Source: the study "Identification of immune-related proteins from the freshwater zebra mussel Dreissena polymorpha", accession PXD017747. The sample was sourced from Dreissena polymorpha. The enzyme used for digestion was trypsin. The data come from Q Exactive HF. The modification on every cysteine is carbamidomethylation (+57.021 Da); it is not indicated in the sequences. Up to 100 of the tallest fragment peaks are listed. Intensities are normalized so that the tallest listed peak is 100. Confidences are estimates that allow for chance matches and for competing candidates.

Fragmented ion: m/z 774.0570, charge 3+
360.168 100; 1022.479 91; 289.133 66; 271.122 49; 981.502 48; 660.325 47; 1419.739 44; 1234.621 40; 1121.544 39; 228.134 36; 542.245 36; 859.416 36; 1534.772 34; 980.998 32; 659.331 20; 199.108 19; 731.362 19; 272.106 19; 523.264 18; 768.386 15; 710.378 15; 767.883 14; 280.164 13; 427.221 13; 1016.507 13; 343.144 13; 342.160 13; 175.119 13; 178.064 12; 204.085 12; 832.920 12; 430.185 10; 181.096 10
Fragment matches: 175.119 (y1), 523.264 (y4), 660.325 (y5), 731.362 (y6), 859.416 (y7), 1022.479 (y8), 1121.544 (y9), 1234.621 (y10), 1419.739 (y12), 710.378 (y12(2+)), 1534.772 (y13), 767.883 (y13(2+)), 980.998 (y17(2+)), 1016.507 (y18(2+)), 289.133 (b2), 360.168 (b3), 271.122 (b2-H2O), 272.106 (b2-NH3), 342.160 (b3-H2O), 343.144 (b3-NH3), 768.386 (parent-NH3(3+)), 181.096 (int(PT-H2O)), 199.108 (int(PT)), 427.221 (int(PTVE)), 542.245 (int(PTVEN(deam))), 981.502 (y17(2+) iso1)
Assignment: CKAPTVEN(deam)GKLVYQAHFNSR
Estimated probability: 99%
Modified residues: deamidation on N8; Chemical formula: C101H158N30O31S; Calculated mass: 2319.1430 Da; Share of listed intensity explained: 88%; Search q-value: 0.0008; From protein: Sushi, von Willebrand factor type A, EGF and pentraxin domain-containing protein 1 (DPMN_153624, A0A9D4J685); Protein positions: 501-520; Species: Dreissena polymorpha; Precursor neutral mass: 2319.149 Da; Residues whose order the peaks leave open: C1-K2, P4-E7, G9-K10, F17-S19